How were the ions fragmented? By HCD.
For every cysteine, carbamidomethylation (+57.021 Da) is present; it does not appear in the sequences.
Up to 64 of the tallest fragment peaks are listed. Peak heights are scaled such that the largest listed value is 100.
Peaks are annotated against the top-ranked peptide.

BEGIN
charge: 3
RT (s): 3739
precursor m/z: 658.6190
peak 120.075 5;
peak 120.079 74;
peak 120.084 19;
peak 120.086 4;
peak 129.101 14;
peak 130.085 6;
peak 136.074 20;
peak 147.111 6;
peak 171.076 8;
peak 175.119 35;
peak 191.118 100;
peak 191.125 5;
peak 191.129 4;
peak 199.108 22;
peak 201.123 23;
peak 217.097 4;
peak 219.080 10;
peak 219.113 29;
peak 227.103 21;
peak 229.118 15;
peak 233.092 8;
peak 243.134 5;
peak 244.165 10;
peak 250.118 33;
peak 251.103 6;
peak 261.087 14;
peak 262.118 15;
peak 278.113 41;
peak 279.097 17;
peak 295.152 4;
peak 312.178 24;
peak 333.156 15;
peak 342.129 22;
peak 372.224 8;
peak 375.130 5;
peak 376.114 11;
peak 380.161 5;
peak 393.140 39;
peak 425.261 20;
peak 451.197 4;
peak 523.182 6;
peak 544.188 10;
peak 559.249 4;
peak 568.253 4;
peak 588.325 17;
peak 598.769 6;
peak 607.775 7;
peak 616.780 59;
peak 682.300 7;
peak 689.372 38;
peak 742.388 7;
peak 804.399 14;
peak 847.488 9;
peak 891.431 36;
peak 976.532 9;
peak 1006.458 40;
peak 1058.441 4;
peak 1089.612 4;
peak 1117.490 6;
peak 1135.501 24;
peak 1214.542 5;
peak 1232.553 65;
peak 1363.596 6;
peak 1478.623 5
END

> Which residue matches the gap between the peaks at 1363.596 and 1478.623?
Delta = 115.027; match: aspartate (D) (residue mass 115.027).

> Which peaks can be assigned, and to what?
- 175.119: y1
- 312.178: y2
- 425.261: y3
- 588.325: y4
- 689.372: y5
- 804.399: y6
- 891.431: y7
- 1006.458: y8
- 1135.501: y9
- 568.253: y9++
- 1232.553: y10
- 616.780: y10++
- 1363.596: y11
- 682.300: y11++
- 1478.623: y12
- 219.113: b2
- 333.156: b3
- 295.152: y2-NH3
- 1117.490: y9-H2O
- 559.249: y9-H2O++
- 1214.542: y10-H2O
- 607.775: y10-H2O++
- 191.118: a2
- 199.108: internal-PE-CO
- 227.103: internal-PE
- 250.118: internal-NY-CO
- 251.103: internal-YD-CO
- 262.118: internal-FN
- 278.113: internal-NY
- 279.097: internal-YD
- 342.129: internal-PED
- 393.140: internal-NYD
- 544.188: internal-PEDSD
- 120.079: immonium F
- 136.074: immonium Y

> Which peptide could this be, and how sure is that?
AFNYDMPEDSDTYLHR, confident

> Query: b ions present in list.
b2 and b3.

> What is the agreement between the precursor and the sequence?
The deviation from the calculated m/z of 658.6160 is +4.6 ppm.

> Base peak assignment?
At m/z 191.118 the ion is a2, which denotes the first 2 residues (AF), charge 1+, minus CO.